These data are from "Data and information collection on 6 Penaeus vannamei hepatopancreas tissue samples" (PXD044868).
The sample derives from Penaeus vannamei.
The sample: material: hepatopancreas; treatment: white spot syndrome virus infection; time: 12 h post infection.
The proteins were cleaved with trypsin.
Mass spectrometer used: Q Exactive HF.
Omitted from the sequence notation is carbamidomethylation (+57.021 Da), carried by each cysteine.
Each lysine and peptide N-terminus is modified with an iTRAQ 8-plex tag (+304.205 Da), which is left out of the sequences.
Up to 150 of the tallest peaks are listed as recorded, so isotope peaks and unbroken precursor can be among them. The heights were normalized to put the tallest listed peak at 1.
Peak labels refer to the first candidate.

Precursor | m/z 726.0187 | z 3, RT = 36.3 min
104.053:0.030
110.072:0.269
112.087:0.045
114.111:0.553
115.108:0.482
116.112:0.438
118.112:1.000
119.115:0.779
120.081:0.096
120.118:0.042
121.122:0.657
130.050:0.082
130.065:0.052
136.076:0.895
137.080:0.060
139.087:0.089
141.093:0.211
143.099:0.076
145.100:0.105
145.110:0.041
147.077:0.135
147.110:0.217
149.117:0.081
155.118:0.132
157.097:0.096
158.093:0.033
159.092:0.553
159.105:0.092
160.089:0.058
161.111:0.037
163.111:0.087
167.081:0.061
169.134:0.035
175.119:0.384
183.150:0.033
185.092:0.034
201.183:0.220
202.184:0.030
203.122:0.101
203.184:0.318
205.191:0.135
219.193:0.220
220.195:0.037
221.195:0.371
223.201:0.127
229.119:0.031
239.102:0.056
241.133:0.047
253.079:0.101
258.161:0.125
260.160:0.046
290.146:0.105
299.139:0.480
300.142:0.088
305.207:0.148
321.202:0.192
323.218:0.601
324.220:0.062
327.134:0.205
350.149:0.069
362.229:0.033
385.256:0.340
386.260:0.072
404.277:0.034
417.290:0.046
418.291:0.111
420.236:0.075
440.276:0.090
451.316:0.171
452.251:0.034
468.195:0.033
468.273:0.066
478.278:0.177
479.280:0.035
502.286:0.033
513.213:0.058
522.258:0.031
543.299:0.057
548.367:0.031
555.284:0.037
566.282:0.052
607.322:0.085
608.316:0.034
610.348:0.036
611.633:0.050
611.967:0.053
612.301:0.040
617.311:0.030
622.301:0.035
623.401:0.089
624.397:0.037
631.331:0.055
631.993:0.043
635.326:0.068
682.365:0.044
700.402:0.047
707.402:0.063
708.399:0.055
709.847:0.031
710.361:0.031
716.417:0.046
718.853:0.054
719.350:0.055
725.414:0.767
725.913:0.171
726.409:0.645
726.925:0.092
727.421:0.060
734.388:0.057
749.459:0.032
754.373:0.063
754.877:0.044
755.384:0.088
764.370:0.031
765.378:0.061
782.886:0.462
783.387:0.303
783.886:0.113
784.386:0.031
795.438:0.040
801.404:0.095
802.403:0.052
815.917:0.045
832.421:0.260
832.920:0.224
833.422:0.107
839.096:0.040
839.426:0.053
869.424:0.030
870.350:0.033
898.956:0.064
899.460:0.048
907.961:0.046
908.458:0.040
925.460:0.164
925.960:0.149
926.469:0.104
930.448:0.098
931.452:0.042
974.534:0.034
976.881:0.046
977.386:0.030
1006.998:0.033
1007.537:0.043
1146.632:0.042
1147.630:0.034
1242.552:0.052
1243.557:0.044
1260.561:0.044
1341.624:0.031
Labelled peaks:
m/z 110.072: H immonium
m/z 112.087: R-NH3 immonium
m/z 114.111: tag reporter
m/z 115.108: tag reporter
m/z 116.112: tag reporter
m/z 118.112: tag reporter
m/z 119.115: tag reporter
m/z 120.118: tag reporter
m/z 121.122: tag reporter
m/z 136.076: Y immonium
m/z 137.080: Y immonium 13C
m/z 158.093: y1-NH3
m/z 159.092: W immonium
m/z 175.119: y1
m/z 440.276: a1
m/z 468.273: b1
m/z 478.278: y4
m/z 479.280: y4 13C
m/z 607.322: y5
m/z 631.331: b2
m/z 801.404: y7
m/z 802.403: y7 13C
m/z 930.448: y8
m/z 931.452: y8 13C
m/z 1242.552: y12-H2O
m/z 1243.557: y12-H2O 13C
m/z 1260.561: y12
m/z 1341.624: y13-H2O
ID: YYWVGASDEGHEGVFR
Reliability: 0.98
Error: +0.7 ppm | Explained intensity: 36% | From protein: C-type lectin (C7M84_011515, A0A3R7SPY9) | Location: 132-147 | Taxon: Penaeus vannamei | Precursor neutral mass: 2175.034 Da